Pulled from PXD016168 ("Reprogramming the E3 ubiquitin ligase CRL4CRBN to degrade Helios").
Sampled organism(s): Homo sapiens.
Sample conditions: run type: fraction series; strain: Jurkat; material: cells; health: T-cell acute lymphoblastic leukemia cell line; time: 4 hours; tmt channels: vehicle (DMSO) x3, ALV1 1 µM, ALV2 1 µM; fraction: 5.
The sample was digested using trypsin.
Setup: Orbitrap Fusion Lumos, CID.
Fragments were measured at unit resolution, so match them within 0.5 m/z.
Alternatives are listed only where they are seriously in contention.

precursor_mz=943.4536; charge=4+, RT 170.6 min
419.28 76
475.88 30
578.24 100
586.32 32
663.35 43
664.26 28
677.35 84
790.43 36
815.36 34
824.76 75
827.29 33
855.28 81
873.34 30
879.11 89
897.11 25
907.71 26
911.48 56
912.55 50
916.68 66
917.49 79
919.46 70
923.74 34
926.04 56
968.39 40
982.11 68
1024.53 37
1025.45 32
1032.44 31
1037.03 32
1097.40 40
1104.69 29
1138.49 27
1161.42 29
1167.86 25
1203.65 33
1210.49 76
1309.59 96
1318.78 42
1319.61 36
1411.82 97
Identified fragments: 663.35 [y6+], 911.48 [y8+], 1024.53 [y9+], 1210.49 [y20++], 1318.78 [y22++], 586.32 [b4+], 419.28 [b6++], 475.88 [b7++], 1167.86 [b19++], 824.76 [b20+++], 879.11 [b21+++], 916.68 [b22+++], 1037.03 [y17++ or b25+++]
Interpretation: (+229.16)-SIGVHNIGQGC(+57.02)VSC(+57.02)LDYDEHYILTFPNGYGR, 0.90
Calculated monoisotopic mass: 3769.7820 Da; Precursor error: +0.9 ppm; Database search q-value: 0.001; Source protein: Oxysterol-binding protein-related protein 9 (OSBPL9, Q96SU4); Protein's organism: Homo sapiens; Residues whose order the peaks leave open: S1-V4, H5-N6, G8-Q9, G10-C11, V12-E19, T24-F25, P26-R31